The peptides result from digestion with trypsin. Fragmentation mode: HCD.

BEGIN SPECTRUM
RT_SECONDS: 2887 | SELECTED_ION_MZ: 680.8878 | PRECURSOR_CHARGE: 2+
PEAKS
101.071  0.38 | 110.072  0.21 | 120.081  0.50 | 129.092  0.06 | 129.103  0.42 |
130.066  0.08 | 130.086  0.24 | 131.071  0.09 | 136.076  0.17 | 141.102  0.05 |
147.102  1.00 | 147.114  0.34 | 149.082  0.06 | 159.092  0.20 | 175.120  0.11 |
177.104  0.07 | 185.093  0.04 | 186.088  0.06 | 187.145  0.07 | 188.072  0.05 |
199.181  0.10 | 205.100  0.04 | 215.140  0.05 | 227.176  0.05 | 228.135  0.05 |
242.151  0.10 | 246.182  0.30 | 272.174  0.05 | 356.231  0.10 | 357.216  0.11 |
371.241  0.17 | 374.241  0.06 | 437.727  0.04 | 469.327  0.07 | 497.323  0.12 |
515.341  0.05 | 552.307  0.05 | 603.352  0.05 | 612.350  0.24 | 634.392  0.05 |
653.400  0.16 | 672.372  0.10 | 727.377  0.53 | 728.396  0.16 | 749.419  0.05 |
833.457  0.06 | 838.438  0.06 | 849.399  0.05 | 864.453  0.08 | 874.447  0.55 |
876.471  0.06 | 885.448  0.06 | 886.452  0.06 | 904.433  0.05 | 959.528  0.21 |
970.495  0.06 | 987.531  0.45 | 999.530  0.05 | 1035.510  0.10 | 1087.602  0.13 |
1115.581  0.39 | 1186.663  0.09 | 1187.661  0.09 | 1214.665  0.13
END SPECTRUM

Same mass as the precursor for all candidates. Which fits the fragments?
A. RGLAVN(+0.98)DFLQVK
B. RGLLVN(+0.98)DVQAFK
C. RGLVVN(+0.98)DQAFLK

The answer is A, RGLAVN(+0.98)DFLQVK.

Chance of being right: 99%
Fragment annotation: b8 at 874.447, b7 at 727.377, F immonium at 120.081, b9 at 987.531, y1-18 at 129.103, b10 at 1115.581, Q immonium at 101.071, y1 at 147.114, y2 at 246.182, y1-17 at 130.086, b6 at 612.350, b11 at 1214.665, a10 at 1087.602, b5 at 497.323, y3-17 at 357.216, y3-18 at 356.231, int. LQ at 242.151, precursor-17^2+ at 672.372, y11-18 isotope at 1187.661, y11-18 at 1186.663, y7 at 864.453, a5 at 469.327, y3 at 374.241, b9-17 at 970.495, y5 at 634.392, int. QV at 228.135, y6 at 749.419, b8^2+ at 437.727